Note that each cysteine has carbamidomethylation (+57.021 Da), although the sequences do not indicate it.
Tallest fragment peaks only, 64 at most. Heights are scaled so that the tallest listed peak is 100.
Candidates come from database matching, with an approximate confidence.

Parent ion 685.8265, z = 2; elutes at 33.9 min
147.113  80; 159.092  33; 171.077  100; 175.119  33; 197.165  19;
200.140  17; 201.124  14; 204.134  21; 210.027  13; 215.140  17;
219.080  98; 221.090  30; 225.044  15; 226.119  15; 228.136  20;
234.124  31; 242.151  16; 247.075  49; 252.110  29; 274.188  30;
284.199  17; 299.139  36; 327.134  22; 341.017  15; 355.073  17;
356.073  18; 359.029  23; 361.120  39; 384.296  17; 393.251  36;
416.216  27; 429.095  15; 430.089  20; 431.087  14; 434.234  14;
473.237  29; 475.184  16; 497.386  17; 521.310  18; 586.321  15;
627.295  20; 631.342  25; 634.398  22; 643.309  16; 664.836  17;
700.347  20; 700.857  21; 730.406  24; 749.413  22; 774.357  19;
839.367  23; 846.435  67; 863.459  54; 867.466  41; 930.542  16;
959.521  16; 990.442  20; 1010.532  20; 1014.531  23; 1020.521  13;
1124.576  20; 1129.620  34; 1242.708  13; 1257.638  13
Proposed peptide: DMNFNDIQFVK
Conf.: 0.99
PTMs: none | Molecular formula: C61H91N15O19S | Mass error: +3.5 ppm | Explained intensity: 31% | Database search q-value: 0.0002 | Stretches of unproven order: D1-M2, F9-V10
Ion assignments:
* 219.080 = a2
* 147.113 = y1
* 846.435 = y7-NH3
* 863.459 = y7
* 247.075 = b2
* 361.120 = b3
* 393.251 = y3
* 634.398 = y5
* 749.413 = y6
* 1124.576 = y9
* 1010.532 = y8
* 521.310 = y4
Likely co-fragmented peptide: KLGILPYLGPDGK, 2+, precursor 685.91. Ions: y2 204.134, y4 416.216, y5 473.237, y6 586.321, y9 959.521, y11 1129.620, y12 1242.708

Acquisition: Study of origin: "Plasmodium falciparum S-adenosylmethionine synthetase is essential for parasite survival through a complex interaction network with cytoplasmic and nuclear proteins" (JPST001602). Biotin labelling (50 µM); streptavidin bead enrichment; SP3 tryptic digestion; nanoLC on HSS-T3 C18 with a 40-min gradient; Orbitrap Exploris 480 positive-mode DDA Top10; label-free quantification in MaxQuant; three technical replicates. Sample conditions: organism: Plasmodium falciparum; strain: NF54; extract: streptavidin pull-down of biotinylated proteins; method: nanoLC-MS/MS Orbitrap Exploris 480 DDA positive mode. Proteolysis: trypsin. The peptide ions were fragmented by HCD.